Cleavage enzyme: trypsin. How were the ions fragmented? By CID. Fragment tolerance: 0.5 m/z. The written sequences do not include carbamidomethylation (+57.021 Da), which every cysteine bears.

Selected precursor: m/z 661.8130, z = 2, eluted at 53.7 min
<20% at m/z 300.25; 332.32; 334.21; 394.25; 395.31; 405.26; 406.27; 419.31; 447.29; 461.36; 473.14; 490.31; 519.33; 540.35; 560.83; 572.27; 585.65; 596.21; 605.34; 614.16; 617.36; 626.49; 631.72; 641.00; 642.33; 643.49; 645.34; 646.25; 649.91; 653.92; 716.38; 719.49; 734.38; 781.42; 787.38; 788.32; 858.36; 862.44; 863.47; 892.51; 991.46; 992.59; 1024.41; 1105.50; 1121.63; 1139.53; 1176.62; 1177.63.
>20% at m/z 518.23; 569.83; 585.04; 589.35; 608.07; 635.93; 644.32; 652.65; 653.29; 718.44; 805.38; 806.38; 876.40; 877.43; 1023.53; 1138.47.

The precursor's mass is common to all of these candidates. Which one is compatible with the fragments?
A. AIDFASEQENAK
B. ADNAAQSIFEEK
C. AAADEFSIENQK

A.

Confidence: 99%
Labelled peaks:
| m/z | ion |
|---|---|
| 300.25 | b3+ |
| 332.32 | y3+ |
| 419.31 | a4+ |
| 447.29 | b4+ |
| 461.36 | y4+ |
| 490.31 | a5+ |
| 518.23 | b5+ |
| 519.33 | b5+ iso1 |
| 560.83 | y10-H2O++ |
| 569.83 | y10++ |
| 572.27 | y5-NH3+ |
| 589.35 | y5+ |
| 605.34 | b6+ |
| 617.36 | y11-H2O++ |
| 626.49 | y11++ |
| 652.65 | precursor-H2O++ |
| 716.38 | b7-H2O+ |
| 718.44 | y6+ |
| 719.49 | y6+ iso1 |
| 734.38 | b7+ |
| 787.38 | y7-H2O+ |
| 788.32 | y7-NH3+ |
| 805.38 | y7+ |
| 806.38 | y7+ iso1 |
| 858.36 | y8-H2O+ |
| 862.44 | b8+ |
| 863.47 | b8+ iso1 |
| 876.40 | y8+ |
| 877.43 | y8+ iso1 |
| 991.46 | b9+ |
| 992.59 | b9+ iso1 |
| 1023.53 | y9+ |
| 1024.41 | y9+ iso1 |
| 1105.50 | b10+ |
| 1121.63 | y10-NH3+ |
| 1138.47 | y10+ |
| 1139.53 | y10+ iso1 |
| 1176.62 | b11+ |
| 1177.63 | b11+ iso1 |